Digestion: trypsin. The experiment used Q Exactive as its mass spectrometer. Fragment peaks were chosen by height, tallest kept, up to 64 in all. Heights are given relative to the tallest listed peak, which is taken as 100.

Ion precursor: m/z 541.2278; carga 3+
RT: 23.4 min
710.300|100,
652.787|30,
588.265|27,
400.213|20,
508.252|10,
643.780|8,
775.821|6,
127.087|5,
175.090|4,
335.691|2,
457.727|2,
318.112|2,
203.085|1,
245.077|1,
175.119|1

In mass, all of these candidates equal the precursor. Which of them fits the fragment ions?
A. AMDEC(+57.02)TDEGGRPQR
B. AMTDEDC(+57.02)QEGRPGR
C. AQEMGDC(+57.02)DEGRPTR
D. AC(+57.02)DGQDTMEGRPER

Best fit: A
Matched b and y ions stand at 11 for A, 5 for B, 2 for C and 2 for D.

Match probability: 99%
Peaks accounted for: a2 (175.09), y1 (175.12), b2 (203.09), int DE (245.08), b3 (318.11), y6 2+ (335.69), y7 2+ (400.21), y8 2+ (457.73), y9 2+ (508.25), y10 2+ (588.27), y11-H2O 2+ (643.78), y11 2+ (652.79), y12 2+ (710.30), y13 2+ (775.82)